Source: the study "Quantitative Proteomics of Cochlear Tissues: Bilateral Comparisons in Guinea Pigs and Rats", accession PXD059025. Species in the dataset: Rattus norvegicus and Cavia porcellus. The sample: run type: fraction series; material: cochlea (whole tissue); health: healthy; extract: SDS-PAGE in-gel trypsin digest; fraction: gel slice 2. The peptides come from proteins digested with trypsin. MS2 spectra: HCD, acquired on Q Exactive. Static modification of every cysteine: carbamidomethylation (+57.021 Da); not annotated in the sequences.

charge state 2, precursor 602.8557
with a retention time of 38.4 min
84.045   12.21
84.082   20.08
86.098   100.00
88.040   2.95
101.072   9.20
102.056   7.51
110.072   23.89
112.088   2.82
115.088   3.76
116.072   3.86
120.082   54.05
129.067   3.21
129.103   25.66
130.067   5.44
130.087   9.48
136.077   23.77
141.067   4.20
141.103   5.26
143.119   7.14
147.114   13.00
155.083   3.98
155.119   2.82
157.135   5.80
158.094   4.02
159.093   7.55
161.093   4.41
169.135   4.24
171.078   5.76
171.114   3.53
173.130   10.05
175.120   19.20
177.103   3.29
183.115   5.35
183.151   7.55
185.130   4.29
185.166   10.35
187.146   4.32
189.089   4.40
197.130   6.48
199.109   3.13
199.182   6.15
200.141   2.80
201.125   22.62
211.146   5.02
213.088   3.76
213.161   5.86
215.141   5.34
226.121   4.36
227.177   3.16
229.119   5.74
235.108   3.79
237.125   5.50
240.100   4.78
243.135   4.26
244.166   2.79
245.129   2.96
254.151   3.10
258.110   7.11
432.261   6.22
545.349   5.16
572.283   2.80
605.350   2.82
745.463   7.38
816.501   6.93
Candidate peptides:
1) TSSLASLLGISR - very high
Formula: C51H93N15O18 | Precursor error: +12.1 ppm | Bonds covered: 6 of 11 | Species: Rattus norvegicus | Measured neutral mass: 1203.697 Da | Residues whose order the peaks leave open: T1-S2, S3-L4, S6-L7, G9-S11
Interpreted peaks:
175.120: y1+ +R
432.261: y4+ +GIS
545.349: y5+ +L
745.463: y7+ +SL
816.501: y8+ +A
189.089: b2+ +TS
158.094: y1-NH3+
245.129: y2-NH3+
171.078: b2-H2O+
258.110: b3-H2O+
161.093: a2+
86.098: L/I immonium
112.088: R-NH3 immonium